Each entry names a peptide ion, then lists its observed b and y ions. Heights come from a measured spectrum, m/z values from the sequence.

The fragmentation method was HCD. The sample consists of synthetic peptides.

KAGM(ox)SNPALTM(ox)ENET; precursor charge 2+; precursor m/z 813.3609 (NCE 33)
```text
[120.07]=71 (y1)
[200.14]=71 (b2)
[257.16]=24 (b3)
[351.67]=107 (b7(2+))
[363.15]=91 (y3)
[387.18]=137 (b8(2+))
[404.20]=80 (b4)
[443.73]=61 (b9(2+))
[491.23]=155 (b5)
[494.25]=120 (b10(2+))
[567.77]=66 (b11(2+))
[605.27]=850 (b6)
[632.29]=66 (b12(2+))
[639.23]=61 (y5)
[689.31]=44 (b13(2+))
[702.32]=71 (b7)
[740.28]=68 (y6)
[753.83]=124 (b14(2+))
[773.36]=792 (b8)
[853.36]=28 (y7)
[886.45]=999 (b9)
[987.49]=381 (b10)
[1021.45]=119 (y9)
[1134.53]=93 (b11)
[1263.57]=68 (b12)
```

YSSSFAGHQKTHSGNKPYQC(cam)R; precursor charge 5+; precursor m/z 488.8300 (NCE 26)
```text
[175.12]=23 (y1)
[251.10]=432 (b2)
[335.15]=28 (y2)
[362.17]=228 (y5(2+))
[416.20]=145 (y10(3+))
[426.21]=48 (y6(2+))
[449.88]=122 (y11(3+))
[463.21]=84 (y3)
[483.23]=32 (y7(2+))
[492.58]=36 (y12(3+))
[511.75]=90 (y8(2+))
[535.26]=123 (y13(3+))
[547.26]=16 (b10(2+))
[555.26]=400 (y9(2+))
[573.27]=85 (b16(3+))
[580.95]=220 (y14(3+))
[599.96]=765 (y15(3+))
[605.62]=15 (b17(3+))
[623.64]=999 (y16(3+))
[623.79]=132 (y10(2+))
[626.27]=82 (y4)
[666.31]=11 (b12(2+))
[672.66]=798 (y17(3+))
[674.31]=93 (y11(2+))
[701.67]=718 (y18(3+))
[702.66]=190 (b19(3+))
[723.32]=343 (y5)
[730.68]=116 (y19(3+))
[738.36]=54 (y12(2+))
[802.39]=34 (y13(2+))
[899.43]=35 (y15(2+))
[934.95]=17 (y16(2+))
[1022.48]=14 (y8)
```

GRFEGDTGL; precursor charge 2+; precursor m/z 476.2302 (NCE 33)
```text
[132.10]=535 (y1)
[189.12]=451 (y2)
[214.13]=62 (b2)
[290.17]=50 (y3)
[331.65]=10 (b6(2+))
[361.20]=23 (b3)
[382.17]=36 (b7(2+))
[410.68]=13 (b8(2+))
[490.24]=183 (b4)
[547.26]=134 (b5)
[662.29]=999 (b6)
[763.34]=242 (b7)
[820.36]=598 (b8)
```

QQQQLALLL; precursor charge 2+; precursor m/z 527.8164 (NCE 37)
```text
[132.10]=389 (y1)
[245.19]=710 (y2)
[257.12]=741 (b2)
[385.18]=460 (b3)
[513.24]=999 (b4)
[626.33]=636 (b5)
[697.36]=694 (b6)
```

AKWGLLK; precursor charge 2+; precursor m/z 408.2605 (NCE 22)
```text
[147.11]=101 (y1)
[200.14]=215 (b2)
[260.20]=43 (y2)
[372.74]=174 (y6(2+))
[386.22]=43 (b3)
[430.30]=116 (y4)
[443.24]=3 (b4)
[556.32]=29 (b5)
[616.38]=999 (y5)
[669.41]=81 (b6)
[744.48]=27 (y6)
```

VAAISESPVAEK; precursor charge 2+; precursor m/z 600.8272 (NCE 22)
```text
[147.11]=23 (y1)
[171.11]=251 (b2)
[242.15]=427 (b3)
[276.16]=22 (y2)
[347.19]=40 (y3)
[355.23]=208 (b4)
[423.71]=6 (y8(2+))
[442.27]=38 (b5)
[480.26]=48 (y9(2+))
[515.77]=105 (y10(2+))
[543.31]=60 (y5)
[551.29]=29 (y11(2+))
[571.31]=21 (b6)
[630.35]=134 (y6)
[658.34]=15 (b7)
[755.39]=7 (b8)
[759.39]=167 (y7)
[846.42]=999 (y8)
[854.46]=17 (b9)
[959.50]=253 (y9)
[1030.54]=321 (y10)
[1054.54]=6 (b11)
[1101.58]=57 (y11)
```

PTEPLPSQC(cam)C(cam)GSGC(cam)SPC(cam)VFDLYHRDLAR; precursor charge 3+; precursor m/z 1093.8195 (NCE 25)
```text
[175.12]=118 (y1)
[199.11]=403 (b2)
[328.15]=999 (b3)
[359.24]=279 (y3)
[384.22]=38 (y6(2+))
[425.20]=353 (b4)
[465.75]=36 (y7(2+))
[522.29]=460 (y8(2+))
[538.29]=820 (b5)
[579.80]=82 (y9(2+))
[635.34]=57 (b6)
[653.34]=61 (y10(2+))
[831.41]=182 (y13(2+))
[874.93]=68 (y14(2+))
[983.46]=75 (y16(2+))
[1010.46]=38 (b9)
[1043.57]=191 (y8)
[1055.48]=118 (y18(2+))
[1135.50]=151 (y19(2+))
[1215.51]=167 (y20(2+))
[1279.54]=62 (y21(2+))
[1323.06]=102 (y22(2+))
[1371.59]=992 (y23(2+))
[1428.13]=65 (y24(2+))
[1476.65]=486 (y25(2+))
[1541.18]=48 (y26(2+))
```